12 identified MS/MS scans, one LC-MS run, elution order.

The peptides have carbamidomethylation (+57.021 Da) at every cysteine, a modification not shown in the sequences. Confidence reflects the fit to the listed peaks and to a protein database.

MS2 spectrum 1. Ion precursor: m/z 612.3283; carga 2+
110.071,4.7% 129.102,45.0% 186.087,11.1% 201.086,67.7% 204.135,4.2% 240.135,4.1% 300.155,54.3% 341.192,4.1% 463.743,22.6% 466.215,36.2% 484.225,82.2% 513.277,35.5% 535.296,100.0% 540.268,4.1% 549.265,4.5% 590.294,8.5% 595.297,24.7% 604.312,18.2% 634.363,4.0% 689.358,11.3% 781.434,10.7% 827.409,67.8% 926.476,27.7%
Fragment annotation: {"110.071": "imm(H)", "129.102": "y1-H2O", "186.087": "b2", "204.135": "y2", "341.192": "y3", "535.296": "y5", "590.294": "b5", "634.363": "y6", "689.358": "b6", "781.434": "y7"}
Likeliest peptide: ANEKFVPPHGK
Posterior probability: 99%

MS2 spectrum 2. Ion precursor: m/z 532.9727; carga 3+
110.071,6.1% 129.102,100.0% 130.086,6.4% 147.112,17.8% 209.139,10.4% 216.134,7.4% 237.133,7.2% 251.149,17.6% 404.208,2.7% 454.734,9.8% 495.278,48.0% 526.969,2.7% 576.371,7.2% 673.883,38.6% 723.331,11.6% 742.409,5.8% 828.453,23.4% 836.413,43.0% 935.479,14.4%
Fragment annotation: {"110.071": "imm(H)", "129.102": "y1-H2O", "130.086": "y1-NH3", "147.112": "y1", "251.149": "b2", "404.208": "b7²⁺", "454.734": "b8²⁺", "495.278": "y13³⁺", "526.969": "parent-H2O³⁺", "576.371": "y5", "673.883": "y12²⁺", "742.409": "y13²⁺"}
Likeliest peptide: LHGRDEVTLTLSKK
Posterior probability: 90%

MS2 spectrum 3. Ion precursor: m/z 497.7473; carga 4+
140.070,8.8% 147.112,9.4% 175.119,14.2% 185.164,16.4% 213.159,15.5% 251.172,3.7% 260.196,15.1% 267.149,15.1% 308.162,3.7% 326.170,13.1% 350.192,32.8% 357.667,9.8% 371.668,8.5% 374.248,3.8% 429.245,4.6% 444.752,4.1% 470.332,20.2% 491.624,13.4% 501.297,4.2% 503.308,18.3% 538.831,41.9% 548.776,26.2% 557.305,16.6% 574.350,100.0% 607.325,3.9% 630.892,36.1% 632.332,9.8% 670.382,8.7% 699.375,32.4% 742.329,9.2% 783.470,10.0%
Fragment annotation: {"175.119": "y1", "308.162": "y5-NH3²⁺", "371.668": "b6²⁺", "374.248": "y3", "548.776": "b9²⁺", "632.332": "y5", "742.329": "b6"}
Likeliest peptide: (pyro)-QLHNEHILQMEEEAKR
Posterior probability: 90%

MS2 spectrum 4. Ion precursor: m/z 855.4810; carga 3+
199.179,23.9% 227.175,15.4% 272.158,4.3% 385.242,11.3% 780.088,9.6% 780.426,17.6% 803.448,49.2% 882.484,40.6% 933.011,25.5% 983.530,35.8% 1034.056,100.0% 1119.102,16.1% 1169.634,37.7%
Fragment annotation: {"199.179": "a2", "227.175": "b2", "272.158": "int. LTG", "385.242": "b4", "780.088": "y23³⁺", "780.426": "y23³⁺ M+1", "803.448": "y15²⁺", "882.484": "y17²⁺", "933.011": "y18²⁺", "983.530": "y19²⁺", "1034.056": "y20²⁺", "1119.102": "y22²⁺", "1169.634": "y23²⁺"}
Likeliest peptide: ILTGITTTGTPHLGNYAGAIRPAIR
Posterior probability: 90%

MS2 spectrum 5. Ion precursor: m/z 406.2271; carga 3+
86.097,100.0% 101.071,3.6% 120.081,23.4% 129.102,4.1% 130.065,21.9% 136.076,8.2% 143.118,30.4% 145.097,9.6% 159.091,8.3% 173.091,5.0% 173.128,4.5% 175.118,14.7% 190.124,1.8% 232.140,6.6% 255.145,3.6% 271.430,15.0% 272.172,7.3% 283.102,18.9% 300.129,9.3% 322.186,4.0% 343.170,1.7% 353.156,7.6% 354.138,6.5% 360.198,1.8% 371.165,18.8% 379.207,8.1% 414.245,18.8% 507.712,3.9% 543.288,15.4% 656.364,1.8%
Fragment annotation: {"86.097": "imm(L/I)", "120.081": "imm(F)", "143.118": "a2", "145.097": "int. TA-CO", "173.091": "int. TA", "175.118": "y1", "255.145": "y2-NH3", "272.172": "y2", "414.245": "y4", "543.288": "y5", "656.364": "y6"}
Likeliest peptide: GITAFALEAAPR
Posterior probability: 90%

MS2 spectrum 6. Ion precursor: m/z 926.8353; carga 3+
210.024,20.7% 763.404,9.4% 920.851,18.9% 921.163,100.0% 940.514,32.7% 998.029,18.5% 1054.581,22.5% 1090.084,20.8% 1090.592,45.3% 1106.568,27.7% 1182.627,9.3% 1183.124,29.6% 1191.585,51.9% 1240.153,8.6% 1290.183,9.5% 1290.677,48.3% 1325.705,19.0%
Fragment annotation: {"763.404": "y13²⁺", "921.163": "parent-NH3³⁺", "940.514": "y17²⁺", "998.029": "y18²⁺", "1054.581": "y19²⁺", "1090.084": "y20²⁺", "1090.592": "y20²⁺ M+1", "1182.627": "y22²⁺", "1290.183": "y24²⁺", "1325.705": "y25²⁺"}
Likeliest peptide: KATNGQALDLAAVEREQPLVPSFAPR
Posterior probability: 90%

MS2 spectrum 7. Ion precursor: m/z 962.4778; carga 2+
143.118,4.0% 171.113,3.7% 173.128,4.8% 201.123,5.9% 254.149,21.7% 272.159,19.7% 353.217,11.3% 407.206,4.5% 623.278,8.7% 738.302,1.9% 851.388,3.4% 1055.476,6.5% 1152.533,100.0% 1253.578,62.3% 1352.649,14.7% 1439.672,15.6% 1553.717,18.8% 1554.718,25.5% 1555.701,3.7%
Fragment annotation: {"143.118": "a2", "171.113": "b2", "173.128": "int. TV-CO", "201.123": "int. TV", "254.149": "b3-H2O", "272.159": "b3", "353.217": "b4-H2O", "407.206": "y3", "623.278": "y5", "738.302": "y6", "851.388": "y7", "1055.476": "y9", "1152.533": "y10", "1253.578": "y11", "1352.649": "y12", "1439.672": "y13", "1553.717": "y14", "1554.718": "y14 M+1"}
Likeliest peptide: GITVNSVTPGFIDTDMTR
Posterior probability: 99%

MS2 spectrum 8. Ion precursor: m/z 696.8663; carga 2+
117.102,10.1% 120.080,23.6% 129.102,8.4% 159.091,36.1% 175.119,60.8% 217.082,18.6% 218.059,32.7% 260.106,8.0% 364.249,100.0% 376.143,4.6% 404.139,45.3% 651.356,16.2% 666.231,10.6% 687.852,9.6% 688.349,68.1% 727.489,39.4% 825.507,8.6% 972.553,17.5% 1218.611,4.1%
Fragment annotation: {"120.080": "imm(F)", "159.091": "imm(W)", "175.119": "y1", "218.059": "b2", "364.249": "y6²⁺", "376.143": "a3", "404.139": "b3", "666.231": "b5", "687.852": "parent-H2O²⁺", "688.349": "parent-NH3²⁺", "727.489": "y6", "972.553": "y8-NH3", "1218.611": "b10"}
Likeliest peptide: CGWFDAVILRR
Posterior probability: 90%

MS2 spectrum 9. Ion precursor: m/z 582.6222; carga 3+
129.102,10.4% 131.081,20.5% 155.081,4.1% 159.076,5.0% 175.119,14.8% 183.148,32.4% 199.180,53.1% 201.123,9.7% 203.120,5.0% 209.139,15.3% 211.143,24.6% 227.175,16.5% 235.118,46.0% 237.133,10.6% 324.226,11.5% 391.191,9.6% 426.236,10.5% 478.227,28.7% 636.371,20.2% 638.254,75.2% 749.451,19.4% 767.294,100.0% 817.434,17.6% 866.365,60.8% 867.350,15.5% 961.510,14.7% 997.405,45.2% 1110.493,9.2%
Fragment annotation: {"131.081": "a2", "155.081": "int. GP", "159.076": "b2", "175.119": "y1", "183.148": "int. PI-CO", "199.180": "int. LL-CO", "211.143": "int. PI", "227.175": "int. LL", "324.226": "int. IPL", "391.191": "y3", "426.236": "b5", "478.227": "y4", "636.371": "b7", "638.254": "y5", "749.451": "b8", "767.294": "y6", "866.365": "y7", "997.405": "y8", "1110.493": "y9"}
Likeliest peptide: SAGPIPLLMVECSSER
Posterior probability: 99%

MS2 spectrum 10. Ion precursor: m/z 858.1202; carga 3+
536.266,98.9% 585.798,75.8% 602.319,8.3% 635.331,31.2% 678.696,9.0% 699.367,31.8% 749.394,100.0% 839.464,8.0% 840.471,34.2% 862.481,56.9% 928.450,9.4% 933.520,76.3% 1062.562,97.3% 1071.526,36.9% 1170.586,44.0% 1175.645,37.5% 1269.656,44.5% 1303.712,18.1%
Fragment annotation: {"536.266": "b10²⁺", "585.798": "b11²⁺", "602.319": "y5", "635.331": "b12²⁺", "699.367": "b13²⁺", "749.394": "y6", "862.481": "y7", "933.520": "y8", "1062.562": "y9", "1071.526": "b10", "1170.586": "b11", "1175.645": "y10", "1269.656": "b12", "1303.712": "y11"}
Likeliest peptide: VVHHPADLSDVVQIEALFNLAER
Posterior probability: 90%

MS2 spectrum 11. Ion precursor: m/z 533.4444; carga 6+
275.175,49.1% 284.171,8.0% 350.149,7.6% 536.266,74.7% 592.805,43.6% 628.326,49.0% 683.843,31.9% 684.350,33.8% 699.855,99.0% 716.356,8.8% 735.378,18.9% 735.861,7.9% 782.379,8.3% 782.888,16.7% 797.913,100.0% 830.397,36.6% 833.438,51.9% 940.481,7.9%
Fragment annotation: {"284.171": "y2", "536.266": "y9²⁺", "592.805": "y10²⁺", "628.326": "y11²⁺", "683.843": "y12-NH3²⁺", "684.350": "y12-NH3²⁺ M+1", "797.913": "b15²⁺", "833.438": "b16²⁺", "940.481": "y8"}
Likeliest peptide: PVPHDLLADLHVTADAFQALMDKDQGLHK
Posterior probability: 90%

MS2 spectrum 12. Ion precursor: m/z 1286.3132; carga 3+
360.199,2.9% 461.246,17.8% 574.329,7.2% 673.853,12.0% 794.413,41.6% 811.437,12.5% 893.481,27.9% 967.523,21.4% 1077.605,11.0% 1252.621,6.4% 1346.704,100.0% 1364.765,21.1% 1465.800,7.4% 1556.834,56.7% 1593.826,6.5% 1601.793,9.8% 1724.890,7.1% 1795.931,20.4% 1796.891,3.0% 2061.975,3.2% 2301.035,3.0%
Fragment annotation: {"360.199": "y3", "461.246": "y4", "574.329": "y5", "673.853": "y13²⁺", "794.413": "y7", "811.437": "b7", "893.481": "y8", "967.523": "b9", "1077.605": "y10", "1346.704": "y13", "1364.765": "b13", "1465.800": "b14", "1556.834": "y15", "1724.890": "b16", "1795.931": "b17", "2061.975": "y19"}
Likeliest peptide: RGDIQIQGVGNLLTQMAGCCQPLPGDAIVGYITQGR
Posterior probability: 90%

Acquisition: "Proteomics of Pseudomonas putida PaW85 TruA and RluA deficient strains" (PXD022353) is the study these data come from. Origin (species): Pseudomonas putida KT2440. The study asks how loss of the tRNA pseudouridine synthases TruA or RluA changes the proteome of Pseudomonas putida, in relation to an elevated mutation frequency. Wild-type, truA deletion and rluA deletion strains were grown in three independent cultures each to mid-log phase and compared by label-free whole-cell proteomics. Digestion was done with trypsin. The measurements were made on LTQ Orbitrap XL.